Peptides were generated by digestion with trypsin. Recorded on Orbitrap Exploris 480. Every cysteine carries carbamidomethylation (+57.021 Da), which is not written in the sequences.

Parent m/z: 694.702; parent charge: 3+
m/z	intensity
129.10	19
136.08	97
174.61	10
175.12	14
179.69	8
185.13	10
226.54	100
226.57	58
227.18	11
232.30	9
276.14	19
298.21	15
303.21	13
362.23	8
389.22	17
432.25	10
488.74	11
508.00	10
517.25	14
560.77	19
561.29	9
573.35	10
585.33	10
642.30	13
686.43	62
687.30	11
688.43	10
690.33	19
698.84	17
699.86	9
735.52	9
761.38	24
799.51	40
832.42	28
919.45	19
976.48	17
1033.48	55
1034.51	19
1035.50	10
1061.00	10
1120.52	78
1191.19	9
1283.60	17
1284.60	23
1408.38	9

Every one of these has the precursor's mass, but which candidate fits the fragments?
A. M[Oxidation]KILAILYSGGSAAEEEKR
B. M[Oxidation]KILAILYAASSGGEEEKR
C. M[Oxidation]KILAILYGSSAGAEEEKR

A, peptide M[Oxidation]KILAILYSGGSAAEEEKR. Tally of matched b and y ions: 22 for A, 15 for B and 18 for C.

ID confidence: 99%
Marked peaks: 175.12 y1; 303.21 y2; 432.25 y3; 561.29 y4; 690.33 y5; 761.38 y6; 832.42 y7; 919.45 y8; 976.48 y9; 488.74 y9(2+); 1033.48 y10; 517.25 y10(2+); 1120.52 y11; 560.77 y11(2+); 1283.60 y12; 642.30 y12(2+); 698.84 y13(2+); 276.14 b2; 389.22 b3; 573.35 b5; 686.43 b6; 799.51 b7; 185.13 LA internal; 227.18 IL internal; 298.21 ILA internal; 136.08 imm(Y); 1284.60 y12 iso1